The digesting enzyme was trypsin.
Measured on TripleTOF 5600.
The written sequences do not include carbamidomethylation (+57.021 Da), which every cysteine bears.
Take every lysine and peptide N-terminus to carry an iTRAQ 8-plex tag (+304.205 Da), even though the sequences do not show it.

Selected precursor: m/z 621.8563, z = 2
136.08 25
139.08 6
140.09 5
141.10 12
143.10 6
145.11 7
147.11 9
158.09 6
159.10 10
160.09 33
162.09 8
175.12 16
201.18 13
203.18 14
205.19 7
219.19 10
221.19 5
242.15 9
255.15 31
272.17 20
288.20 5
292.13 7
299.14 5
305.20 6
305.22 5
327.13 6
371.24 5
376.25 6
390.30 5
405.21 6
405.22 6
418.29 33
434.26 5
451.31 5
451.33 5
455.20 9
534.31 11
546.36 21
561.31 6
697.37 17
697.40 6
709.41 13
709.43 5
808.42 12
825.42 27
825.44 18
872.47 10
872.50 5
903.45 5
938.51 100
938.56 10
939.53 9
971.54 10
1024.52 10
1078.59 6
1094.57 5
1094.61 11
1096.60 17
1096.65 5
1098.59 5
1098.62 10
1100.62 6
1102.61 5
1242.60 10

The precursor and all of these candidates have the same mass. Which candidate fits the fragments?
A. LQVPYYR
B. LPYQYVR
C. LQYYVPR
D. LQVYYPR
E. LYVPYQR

Pick C, LQYYVPR. How many b and y ions does each candidate match? 5 for A, 3 for B, 11 for C, 7 for D and 3 for E.

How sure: high
Peak assignments: imm(Y) 136.08 | y1-NH3 158.09 | y1 175.12 | y2-NH3 255.15 | y2 272.17 | y3 371.24 | a1 390.30 | b1 418.29 | y4 534.31 | b2 546.36 | y5 697.37 | b3 709.41 | y6 825.42 | b4 872.47 | b5 971.54